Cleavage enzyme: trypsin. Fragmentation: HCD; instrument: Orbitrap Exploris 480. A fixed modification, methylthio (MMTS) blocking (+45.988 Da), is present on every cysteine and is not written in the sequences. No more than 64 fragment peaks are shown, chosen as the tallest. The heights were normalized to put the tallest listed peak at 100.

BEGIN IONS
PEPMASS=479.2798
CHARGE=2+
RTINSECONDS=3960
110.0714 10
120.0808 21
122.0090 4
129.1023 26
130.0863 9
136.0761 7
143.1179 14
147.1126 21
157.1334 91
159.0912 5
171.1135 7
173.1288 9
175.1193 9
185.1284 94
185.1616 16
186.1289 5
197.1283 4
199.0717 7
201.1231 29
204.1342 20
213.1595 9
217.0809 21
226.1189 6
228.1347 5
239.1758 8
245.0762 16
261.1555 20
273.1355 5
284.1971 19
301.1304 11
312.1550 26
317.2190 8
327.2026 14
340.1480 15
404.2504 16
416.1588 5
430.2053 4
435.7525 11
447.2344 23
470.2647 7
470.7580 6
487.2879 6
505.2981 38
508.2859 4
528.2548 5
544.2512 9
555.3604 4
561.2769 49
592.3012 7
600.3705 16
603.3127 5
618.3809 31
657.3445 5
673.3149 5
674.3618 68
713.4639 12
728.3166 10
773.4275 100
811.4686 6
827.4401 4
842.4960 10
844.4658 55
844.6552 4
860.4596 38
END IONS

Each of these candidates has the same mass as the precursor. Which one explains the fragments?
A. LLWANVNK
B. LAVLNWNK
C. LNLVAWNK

Answer: B, LAVLNWNK. Matching b and y ions: 3 for A, 9 for B and 5 for C.

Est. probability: 99%
Peaks accounted for:
773.4275  y6
185.1284  b2
157.1334  a2
674.3618  y5
844.4658  y7
561.2769  y4
129.1023  y1-H2O
447.2344  y3
147.1126  y1
261.1555  y2
284.1971  b3
143.1179  internal-AV-CO
327.2026  internal-VLN
301.1304  internal-NW
544.2512  y4-NH3
213.1595  internal-VL
130.0863  y1-NH3
171.1135  internal-AV
228.1347  internal-LN
159.0912  immonium W
273.1355  internal-NW-CO
528.2548  internal-LNWN
430.2053  y3-NH3
827.4401  y7-NH3